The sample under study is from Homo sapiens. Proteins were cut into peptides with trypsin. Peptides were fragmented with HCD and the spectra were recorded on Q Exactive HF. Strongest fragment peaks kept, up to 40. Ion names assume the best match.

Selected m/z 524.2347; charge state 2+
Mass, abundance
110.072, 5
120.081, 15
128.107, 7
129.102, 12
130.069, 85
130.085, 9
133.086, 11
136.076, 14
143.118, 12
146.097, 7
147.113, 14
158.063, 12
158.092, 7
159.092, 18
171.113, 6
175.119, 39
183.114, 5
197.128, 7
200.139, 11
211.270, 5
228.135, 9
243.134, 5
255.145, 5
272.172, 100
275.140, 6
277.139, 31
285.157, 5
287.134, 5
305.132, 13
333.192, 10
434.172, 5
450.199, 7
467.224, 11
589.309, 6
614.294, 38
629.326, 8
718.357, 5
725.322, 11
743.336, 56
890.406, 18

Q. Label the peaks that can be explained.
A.
130.069	a1
743.336	y5
175.119	y1
614.294	y4
277.139	a2
890.406	y6
120.081	F immonium
136.076	Y immonium
305.132	b2
158.063	b1
467.224	y3
725.322	y5-H2O
450.199	y3-NH3
158.092	y1-NH3
434.172	b3
287.134	y2-NH3

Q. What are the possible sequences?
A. (+26)-MFEFYER - good, 85%

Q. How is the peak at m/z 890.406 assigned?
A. m/z 890.406 represents y6, namely the last 6 residues (FEFYER), charge 1+.

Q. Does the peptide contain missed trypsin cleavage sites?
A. No, none.